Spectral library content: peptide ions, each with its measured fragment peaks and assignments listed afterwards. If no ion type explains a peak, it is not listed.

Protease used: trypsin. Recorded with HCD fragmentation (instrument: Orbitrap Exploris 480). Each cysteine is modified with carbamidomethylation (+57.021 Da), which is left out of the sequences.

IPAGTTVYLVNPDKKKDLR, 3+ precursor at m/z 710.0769
(136.076 0.077) <immonium Y>,(141.103 0.095) <int(PA-CO)>,
(169.097 0.110) <int(PA)>,(175.120 0.064) <y1>,
(183.150 0.105) <a2>,(211.144 0.121) <b2>,
(226.119 0.057) <int(PAG)>,(282.182 0.032) <b3>,
(288.203 0.506) <y2>,(327.166 0.040) <int(PAGT)>,
(394.262 0.043) <y6 2+>,(500.304 0.077) <y8 2+>,
(527.281 0.029) <int(PAGTTV)>,(557.333 0.040) <y9 2+>,
(659.422 0.035) <y5>,(672.384 1.000) <y18 3+>,
(704.081 0.046) <precursor-H2O 3+>,(744.931 0.105) <y12 2+>,
(794.468 0.070) <y13 2+>,(844.990 0.117) <y14 2+>,
(895.522 0.063) <y15 2+>,(916.519 0.038) <b9>,
(921.017 0.134) <b17 2+>,(924.026 0.303) <y16 2+>,
(951.043 0.036) <y17-NH3 2+>,(959.544 0.446) <y17 2+>,
(999.593 0.130) <y8>,(1008.071 0.269) <y18 2+>,
(1113.639 0.069) <y9>,(1212.714 0.036) <y10>
Probability correct: 0.99

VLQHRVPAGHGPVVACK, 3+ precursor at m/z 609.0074
(101.071 0.349) <immonium Q>,(110.072 0.782) <immonium H>,
(129.103 0.709) <y1-H2O>,(130.087 0.213) <y1-NH3>,
(133.043 0.314) <immonium C(cam)>,(147.113 0.486) <y1>,
(185.165 0.695) <a2>,(213.160 0.291) <b2>,
(307.144 0.532) <y2>,(317.694 0.117) <b5 2+>,
(353.228 0.113) <int(RVP)>,(367.228 0.154) <b6 2+>,
(378.181 0.352) <y3>,(434.229 0.314) <y8 2+>,
(462.739 0.112) <y9 2+>,(477.250 0.206) <y4>,
(538.289 0.359) <y15 3+>,(546.786 0.252) <y11 2+>,
(548.315 0.513) <b10 2+>,(575.983 0.566) <y16 3+>,
(576.824 0.710) <b11 2+>,(603.004 0.447) <precursor-H2O 3+>,
(603.330 0.770) <precursor-NH3 3+>,(634.381 0.155) <b5>,
(673.372 0.553) <y6>,(674.882 0.582) <b13 2+>,
(724.419 0.445) <b14 2+>,(730.394 1.000) <y7>,
(733.451 0.352) <b6>,(742.901 0.717) <y14 2+>,
(759.937 0.630) <b15 2+>,(798.419 0.386) <y15-NH3 2+>,
(806.929 0.766) <y15 2+>,(839.949 0.236) <b16 2+>,
(863.476 0.180) <y16 2+>,(901.542 0.171) <b8>,
(958.562 0.478) <b9>,(1092.565 0.138) <y11>
Probability correct: 0.99

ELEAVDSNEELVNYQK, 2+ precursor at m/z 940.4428
(101.072 0.190) <immonium Q>,(102.055 0.597) <a1>,
(129.103 0.712) <y1-H2O>,(136.076 0.525) <immonium Y>,
(147.113 0.265) <y1>,(215.139 0.268) <a2>,
(225.123 0.212) <b2-H2O>,(243.135 0.249) <b2>,
(354.167 0.353) <b3-H2O>,(372.177 0.325) <b3>,
(425.202 0.301) <b4-H2O>,(443.215 0.304) <b4>,
(552.267 0.407) <y4>,(651.339 0.215) <y5>,
(1136.578 0.171) <y9>,(1223.588 0.344) <y10>,
(1338.623 1.000) <y11>,(1437.682 0.411) <y12>,
(1508.729 0.241) <y13>
Probability correct: 0.90

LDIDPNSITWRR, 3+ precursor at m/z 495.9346
(175.120 0.079) <y1>,(201.123 0.128) <a2>,
(229.119 0.127) <b2>,(506.278 0.017) <y8-H2O 2+>,
(506.772 0.052) <y8-NH3 2+>,(515.284 1.000) <y8 2+>,
(564.286 0.017) <y9-NH3 2+>,(572.797 0.124) <y9 2+>,
(601.318 0.025) <y4-NH3>,(629.338 0.308) <y10 2+>,
(677.849 0.018) <y11-H2O 2+>,(678.345 0.026) <y11-NH3 2+>,
(686.853 0.314) <y11 2+>,(755.360 0.068) <b7>,
(851.410 0.062) <b8-NH3>
Probability correct: 0.99